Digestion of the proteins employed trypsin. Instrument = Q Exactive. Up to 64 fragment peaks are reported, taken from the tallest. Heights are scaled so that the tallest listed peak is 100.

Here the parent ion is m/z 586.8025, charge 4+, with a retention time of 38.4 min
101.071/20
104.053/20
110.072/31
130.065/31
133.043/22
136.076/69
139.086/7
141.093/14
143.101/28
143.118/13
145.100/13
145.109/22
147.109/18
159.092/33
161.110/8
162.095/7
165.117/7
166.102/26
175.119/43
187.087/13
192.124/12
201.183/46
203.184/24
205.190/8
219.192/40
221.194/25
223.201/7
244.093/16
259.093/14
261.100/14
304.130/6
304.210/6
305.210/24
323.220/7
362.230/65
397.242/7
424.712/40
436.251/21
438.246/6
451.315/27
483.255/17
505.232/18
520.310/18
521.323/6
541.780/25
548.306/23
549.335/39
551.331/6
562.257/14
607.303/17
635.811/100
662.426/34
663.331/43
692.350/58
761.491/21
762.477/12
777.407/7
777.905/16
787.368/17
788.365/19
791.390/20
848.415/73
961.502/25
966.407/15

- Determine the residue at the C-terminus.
  Arginine, written R.

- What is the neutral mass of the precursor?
  2343.181 Da; that is (m/z − 1.00728) times 4.

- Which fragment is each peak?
  175.119: y1 | 304.210: y2^2+ | 397.242: y4^2+ | 541.780: y6^2+ | 607.303: y7^2+ | 635.811: y8^2+ | 692.350: y9^2+ | 777.407: y11^2+ | 362.230: b1 | 548.306: b2 | 663.331: b3 | 791.390: b4 | 848.415: b5 | 961.502: b6 | 520.310: a2 | 101.071: Imm-Q | 104.053: Imm-M | 133.043: Imm-C(cam) | 159.092: Imm-W | 305.210: whole tag

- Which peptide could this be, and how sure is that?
  1. (+304.21)-GWDQGLLGMC(+57.02)EGEK(+304.21)R | firm, 99%

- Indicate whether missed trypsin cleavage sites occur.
  The count is 1, after K14.